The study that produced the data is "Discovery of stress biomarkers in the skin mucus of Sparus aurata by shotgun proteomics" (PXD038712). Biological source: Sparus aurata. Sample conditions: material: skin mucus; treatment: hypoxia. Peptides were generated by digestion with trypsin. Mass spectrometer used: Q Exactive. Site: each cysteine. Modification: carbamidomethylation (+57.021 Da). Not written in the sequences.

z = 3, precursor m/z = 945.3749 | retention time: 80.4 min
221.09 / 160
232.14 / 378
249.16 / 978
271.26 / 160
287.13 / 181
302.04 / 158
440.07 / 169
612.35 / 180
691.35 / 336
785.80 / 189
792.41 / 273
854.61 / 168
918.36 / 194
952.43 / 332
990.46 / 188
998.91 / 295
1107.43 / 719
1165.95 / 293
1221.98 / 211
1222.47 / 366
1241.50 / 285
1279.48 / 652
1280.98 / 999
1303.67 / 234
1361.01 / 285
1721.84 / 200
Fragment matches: y2 +GR 232.14; y6 691.35; y7 +T 792.41; y8 +C 952.43; y10 +CE 1241.50; y15(2+) 998.91; y17(2+) +GC 1107.43; y20(2+) +DND 1279.48; y21(2+) +Y 1361.01; a2 249.16
Peptide: IYDNDGCCFRYECECTCSLVGR (0.90)
Modifications: only the fixed ones; Molecular formula: C114H172N34O41S5; Explained intensity: 53%; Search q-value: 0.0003; Precursor neutral mass: 2833.103 Da